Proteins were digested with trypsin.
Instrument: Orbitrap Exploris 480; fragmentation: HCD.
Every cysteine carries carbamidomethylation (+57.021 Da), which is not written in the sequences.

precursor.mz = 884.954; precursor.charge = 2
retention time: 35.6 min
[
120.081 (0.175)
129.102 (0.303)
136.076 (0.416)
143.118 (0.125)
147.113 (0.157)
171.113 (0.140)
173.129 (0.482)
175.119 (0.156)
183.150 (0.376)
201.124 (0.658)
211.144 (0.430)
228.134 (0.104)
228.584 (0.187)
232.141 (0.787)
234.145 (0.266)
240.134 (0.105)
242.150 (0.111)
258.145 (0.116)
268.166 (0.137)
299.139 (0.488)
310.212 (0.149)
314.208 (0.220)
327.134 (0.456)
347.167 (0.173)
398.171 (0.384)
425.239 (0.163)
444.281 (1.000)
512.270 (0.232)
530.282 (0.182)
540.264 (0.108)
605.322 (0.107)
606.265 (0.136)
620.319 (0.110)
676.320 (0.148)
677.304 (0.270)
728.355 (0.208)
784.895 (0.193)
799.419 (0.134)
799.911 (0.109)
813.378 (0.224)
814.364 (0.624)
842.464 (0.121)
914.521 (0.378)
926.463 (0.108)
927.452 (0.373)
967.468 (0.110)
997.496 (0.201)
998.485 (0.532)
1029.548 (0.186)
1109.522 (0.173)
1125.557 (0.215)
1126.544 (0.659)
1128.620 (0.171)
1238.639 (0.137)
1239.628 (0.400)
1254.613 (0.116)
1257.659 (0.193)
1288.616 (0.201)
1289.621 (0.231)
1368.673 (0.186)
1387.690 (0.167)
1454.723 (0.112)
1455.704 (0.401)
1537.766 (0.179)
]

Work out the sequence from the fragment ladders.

Since the precursor at m/z 884.954 has charge 2+, its neutral mass is 1767.893 Da.

y ions read from the C-terminal end; the starting point is water plus a proton (19.018):
y1 175.119: +156.101 = R
y2 232.141: +57.022 = G
y3 347.167: +115.026 = tentatively D
y5 606.265: +259.098 = possibly C(+57.02) + V, or M + Q (order not shown)
y6 677.304: +71.039 = A
y7 814.364: +137.060 = H
y8 927.452: +113.088 = L/I
y9 998.485: +71.033 = A
y10 1126.544: +128.059 = Q
y11 1239.628: +113.084 = L/I
y12 1368.673: +129.045 = E
y13 1455.704: +87.031 = S
Last y ion to MH+: 313.20 = a gap (residues unknown)

With a proton (1.007) as the starting point, the b ladder from the N-terminus reads:
b2 201.124: +200.117 = possibly L/I + S, or T + V (order not shown)
b3 314.208: +113.084 = L/I
b5 530.282: +216.074 = possibly D + T, or E + S (order not shown)
b(n) 842.464: +312.182 = a gap (residues unknown)
b(n) 1537.766: +695.302 = a gap (residues unknown)
Last b ion to MH+ minus water: 213.12 = possibly G + R, or N + V (order not shown)

Partial sequence: <200.117>LSELQALHA<259.098><115.026>GR. Read L as L or I.

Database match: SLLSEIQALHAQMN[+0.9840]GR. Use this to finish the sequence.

- SL: calculated 200.116, observed 200.117
- QM: calculated 259.099, observed 259.098
- N[+0.9840]: calculated 115.027, observed 115.026
Total: 1767.894 Da calculated, 1767.893 Da from the precursor.

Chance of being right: 0.99
What each peak is: y1 175.119, y2 232.141, y3 347.167, y5 606.265, y6 677.304, y7 814.364, y8 927.452, y9 998.485, y10 1126.544, y11 1239.628, y11(2+) 620.319, y12 1368.673, y13 1455.704, y13(2+) 728.355, y14(2+) 784.895, b2 201.124, b3 314.208, b5 530.282, b8 842.464, b14 1537.766, y10-NH3 1109.522, y12-NH3(2+) 676.320, b5-H2O 512.270, a2 173.129, internal IQ 242.150